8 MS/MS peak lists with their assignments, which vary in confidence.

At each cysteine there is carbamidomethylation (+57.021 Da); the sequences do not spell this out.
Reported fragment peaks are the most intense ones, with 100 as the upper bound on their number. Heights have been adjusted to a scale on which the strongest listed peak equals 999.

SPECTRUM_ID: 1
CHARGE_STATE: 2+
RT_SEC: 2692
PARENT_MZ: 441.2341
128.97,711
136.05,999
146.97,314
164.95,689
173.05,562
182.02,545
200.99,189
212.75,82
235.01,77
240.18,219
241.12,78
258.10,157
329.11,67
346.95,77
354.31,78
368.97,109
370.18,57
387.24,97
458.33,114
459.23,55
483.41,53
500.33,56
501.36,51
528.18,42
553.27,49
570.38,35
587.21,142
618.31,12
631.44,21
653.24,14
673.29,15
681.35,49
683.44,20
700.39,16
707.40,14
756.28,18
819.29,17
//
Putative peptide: SLKEEIY
Posterior probability: 70%
Alternative assignments: SLKEELY (10%); another sequence or form (20%)
Measured neutral mass: 880.454 Da
Identified fragments under the best match:
136.05: imm. Y
173.05: a2
182.02: y1
200.99: b2
329.11: b3
458.33: b4
553.27: y4
570.38: b5-NH3
587.21: b5
681.35: y5
700.39: b6

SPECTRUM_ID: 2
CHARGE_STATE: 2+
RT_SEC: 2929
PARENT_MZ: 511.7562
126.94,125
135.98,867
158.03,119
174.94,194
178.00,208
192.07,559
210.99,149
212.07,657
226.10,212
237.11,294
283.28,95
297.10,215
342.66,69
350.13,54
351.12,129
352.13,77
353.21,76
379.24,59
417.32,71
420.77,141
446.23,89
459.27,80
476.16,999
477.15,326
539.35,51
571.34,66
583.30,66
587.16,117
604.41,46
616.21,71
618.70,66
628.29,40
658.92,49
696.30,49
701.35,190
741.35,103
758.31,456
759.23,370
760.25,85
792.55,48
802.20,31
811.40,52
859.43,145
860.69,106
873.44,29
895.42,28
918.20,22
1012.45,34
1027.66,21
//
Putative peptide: YTGPQPFGR
Posterior probability: 99%
Elemental formula: C47H67N13O13; Error: -0.3 ppm; Taxon: Danio rerio; Measured neutral mass: 1021.498 Da; Order not shown by the fragments: P4-Q5, F7-G8
Identified fragments:
158.03: y1-NH3
174.94: y1
237.11: a2
351.12: y6++
379.24: y3
459.27: y4-NH3
476.16: y4
477.15: y4 M+1
587.16: y5-NH3
616.21: a6
701.35: y6
741.35: y7-NH3
758.31: y7
859.43: y8

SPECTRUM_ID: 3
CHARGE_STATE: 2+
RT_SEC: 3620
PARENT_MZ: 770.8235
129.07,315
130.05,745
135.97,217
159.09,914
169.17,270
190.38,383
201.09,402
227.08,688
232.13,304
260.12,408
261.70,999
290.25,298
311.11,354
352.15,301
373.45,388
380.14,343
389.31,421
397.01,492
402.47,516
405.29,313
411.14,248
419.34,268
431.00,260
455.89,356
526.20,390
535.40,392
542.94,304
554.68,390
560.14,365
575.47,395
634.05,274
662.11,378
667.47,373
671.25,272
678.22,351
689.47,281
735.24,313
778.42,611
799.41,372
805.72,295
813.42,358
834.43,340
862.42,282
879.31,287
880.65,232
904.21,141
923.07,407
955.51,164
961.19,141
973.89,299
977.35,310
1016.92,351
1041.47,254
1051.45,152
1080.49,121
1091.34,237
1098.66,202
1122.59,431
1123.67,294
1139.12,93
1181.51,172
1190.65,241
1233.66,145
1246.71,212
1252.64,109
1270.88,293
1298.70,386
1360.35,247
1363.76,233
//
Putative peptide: CEEGWTGSVCDLK
Posterior probability: 85%
Alternative assignments: another sequence or form (15%)
Elemental formula: C63H97N17O24S2; Error: -0.6 ppm; Taxon: Danio rerio; Measured neutral mass: 1539.632 Da; Order not shown by the fragments: C1-E2, G4-W5, G7-V9, C10-D11, L12-K13
Identified fragments:
129.07: y1-H2O
159.09: imm. W
260.12: y2
290.25: b2
419.34: b3
535.40: y4
662.11: b5
778.42: y7
862.42: y8-NH3
879.31: y8
1122.59: y10
1123.67: y10 M+1
1233.66: y11-H2O

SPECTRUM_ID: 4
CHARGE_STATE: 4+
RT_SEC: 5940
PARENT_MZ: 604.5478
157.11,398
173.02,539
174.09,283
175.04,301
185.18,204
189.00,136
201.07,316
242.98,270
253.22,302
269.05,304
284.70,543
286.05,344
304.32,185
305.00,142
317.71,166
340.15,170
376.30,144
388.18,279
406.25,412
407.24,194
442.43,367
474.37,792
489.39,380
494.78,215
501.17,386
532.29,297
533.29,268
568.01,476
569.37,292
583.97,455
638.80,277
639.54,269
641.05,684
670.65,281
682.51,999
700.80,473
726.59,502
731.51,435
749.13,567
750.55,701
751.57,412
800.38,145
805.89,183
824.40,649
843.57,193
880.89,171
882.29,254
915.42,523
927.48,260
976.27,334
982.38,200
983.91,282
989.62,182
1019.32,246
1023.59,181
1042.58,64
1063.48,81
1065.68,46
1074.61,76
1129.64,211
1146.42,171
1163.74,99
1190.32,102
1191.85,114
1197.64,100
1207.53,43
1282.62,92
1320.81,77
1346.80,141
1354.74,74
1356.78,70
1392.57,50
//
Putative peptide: SPMHDSLFHSLQSLFRPMER
Posterior probability: 99%
Elemental formula: C106H163N31O30S2; Error: -0.1 ppm; Taxon: Danio rerio; Measured neutral mass: 2414.162 Da; Order not shown by the fragments: S1-P2, H4-D5, Q12-R16, P17-M18
Identified fragments:
157.11: a2 or y1-H2O
175.04: y1
185.18: b2
284.70: b5++
304.32: y2
501.17: y12+++
532.29: y4
568.01: b5
638.80: y10++
682.51: y11++
700.80: y17+++
824.40: y13++
880.89: y14++
915.42: b8
1163.74: y9

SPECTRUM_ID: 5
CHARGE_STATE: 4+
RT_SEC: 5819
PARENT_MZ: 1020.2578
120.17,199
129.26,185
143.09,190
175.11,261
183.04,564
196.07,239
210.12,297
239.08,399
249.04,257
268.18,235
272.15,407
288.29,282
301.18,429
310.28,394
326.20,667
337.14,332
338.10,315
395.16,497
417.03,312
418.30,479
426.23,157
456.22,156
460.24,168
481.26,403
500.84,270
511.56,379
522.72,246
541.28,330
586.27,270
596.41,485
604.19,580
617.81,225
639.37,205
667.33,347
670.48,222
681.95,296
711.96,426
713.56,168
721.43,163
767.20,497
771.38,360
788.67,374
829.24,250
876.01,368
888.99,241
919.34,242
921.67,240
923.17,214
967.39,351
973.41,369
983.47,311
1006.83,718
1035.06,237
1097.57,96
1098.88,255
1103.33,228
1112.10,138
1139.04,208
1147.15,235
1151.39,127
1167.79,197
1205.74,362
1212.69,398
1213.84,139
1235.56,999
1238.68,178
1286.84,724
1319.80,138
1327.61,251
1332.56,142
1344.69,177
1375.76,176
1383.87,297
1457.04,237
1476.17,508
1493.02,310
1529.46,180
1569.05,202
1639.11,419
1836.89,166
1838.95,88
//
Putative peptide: none found
Measured neutral mass: 4077.002 Da

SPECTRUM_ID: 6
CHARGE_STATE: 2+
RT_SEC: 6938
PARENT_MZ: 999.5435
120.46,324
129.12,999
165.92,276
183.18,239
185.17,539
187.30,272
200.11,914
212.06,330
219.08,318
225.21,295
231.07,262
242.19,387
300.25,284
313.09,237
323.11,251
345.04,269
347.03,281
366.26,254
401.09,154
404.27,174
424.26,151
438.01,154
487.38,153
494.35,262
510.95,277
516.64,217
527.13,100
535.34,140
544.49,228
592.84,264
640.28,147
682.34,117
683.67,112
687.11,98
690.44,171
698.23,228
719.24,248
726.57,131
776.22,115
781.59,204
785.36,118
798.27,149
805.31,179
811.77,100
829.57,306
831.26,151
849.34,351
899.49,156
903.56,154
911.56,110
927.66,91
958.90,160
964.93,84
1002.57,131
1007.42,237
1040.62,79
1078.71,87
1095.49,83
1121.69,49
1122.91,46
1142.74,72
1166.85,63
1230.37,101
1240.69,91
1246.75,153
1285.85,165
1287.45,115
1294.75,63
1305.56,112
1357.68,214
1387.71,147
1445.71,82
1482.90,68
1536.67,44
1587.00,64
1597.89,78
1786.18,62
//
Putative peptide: not identified
Measured neutral mass: 1997.072 Da

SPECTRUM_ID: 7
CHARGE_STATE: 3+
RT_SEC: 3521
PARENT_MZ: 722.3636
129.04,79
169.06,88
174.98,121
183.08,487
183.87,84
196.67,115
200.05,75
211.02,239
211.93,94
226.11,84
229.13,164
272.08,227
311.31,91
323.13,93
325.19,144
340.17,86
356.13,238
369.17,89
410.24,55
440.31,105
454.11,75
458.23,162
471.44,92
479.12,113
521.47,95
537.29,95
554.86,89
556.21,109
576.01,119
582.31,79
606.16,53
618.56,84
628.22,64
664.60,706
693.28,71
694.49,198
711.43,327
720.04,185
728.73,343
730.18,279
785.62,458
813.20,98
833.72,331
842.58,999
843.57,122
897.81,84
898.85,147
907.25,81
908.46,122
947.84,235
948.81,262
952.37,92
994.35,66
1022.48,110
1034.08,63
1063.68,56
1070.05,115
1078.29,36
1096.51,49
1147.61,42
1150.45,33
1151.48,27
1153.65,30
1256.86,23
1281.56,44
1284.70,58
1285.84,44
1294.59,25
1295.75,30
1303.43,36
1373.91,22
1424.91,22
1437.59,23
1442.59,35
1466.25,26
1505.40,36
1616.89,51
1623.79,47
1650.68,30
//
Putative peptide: VGDPINLECQAAGEPRPSVR
Posterior probability: 99%
Elemental formula: C90H149N29O31S; Error: -0.2 ppm; Taxon: Danio rerio; Measured neutral mass: 2164.069 Da; Order not shown by the fragments: V1-D3, C9-E14, P15-R16, P17-V19
Identified fragments:
129.04: a2
174.98: y1
272.08: b3
356.13: y6++
369.17: b4
458.23: y4
554.86: b10-H2O++
664.60: y12++
693.28: y6-H2O
694.49: y6-NH3
711.43: y6
720.04: y13-H2O++
728.73: y13++
785.62: y14++
842.58: y15++
898.85: y16++
947.84: y17++
1022.48: y10-NH3
1437.59: b14-NH3

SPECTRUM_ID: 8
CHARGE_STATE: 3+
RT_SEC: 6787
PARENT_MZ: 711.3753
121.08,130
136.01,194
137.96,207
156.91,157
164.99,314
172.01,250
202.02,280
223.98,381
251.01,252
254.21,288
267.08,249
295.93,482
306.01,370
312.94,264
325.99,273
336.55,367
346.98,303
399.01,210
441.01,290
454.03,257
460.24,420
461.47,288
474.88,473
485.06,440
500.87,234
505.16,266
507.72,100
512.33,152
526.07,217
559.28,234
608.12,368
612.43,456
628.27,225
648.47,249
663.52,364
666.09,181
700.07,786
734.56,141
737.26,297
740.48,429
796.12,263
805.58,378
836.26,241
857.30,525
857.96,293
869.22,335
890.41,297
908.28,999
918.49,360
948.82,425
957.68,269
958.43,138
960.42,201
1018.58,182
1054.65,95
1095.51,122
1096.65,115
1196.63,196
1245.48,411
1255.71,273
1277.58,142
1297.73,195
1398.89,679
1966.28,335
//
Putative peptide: GTLFSEVTTTFAHITHTLR
Posterior probability: 95%
Elemental formula: C96H150N26O29; Error: -1.0 ppm; Taxon: Danio rerio; Measured neutral mass: 2131.104 Da; Order not shown by the fragments: G1-F4, S5-V7, I14-R19
Identified fragments:
254.21: b3-H2O
474.88: y8++
628.27: b12++
700.07: y12++
734.56: b7
740.48: y6
857.30: y15++
948.82: y8
1095.51: y9
1196.63: y10
1255.71: b12
1297.73: y11
1398.89: y12

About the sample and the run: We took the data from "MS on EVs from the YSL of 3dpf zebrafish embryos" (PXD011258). Sample source (organism): Danio rerio. Proteolytic enzyme: trypsin. MS/MS on LTQ Orbitrap, fragmentation by HCD. The fragment scans are low resolution (about ±0.5 m/z).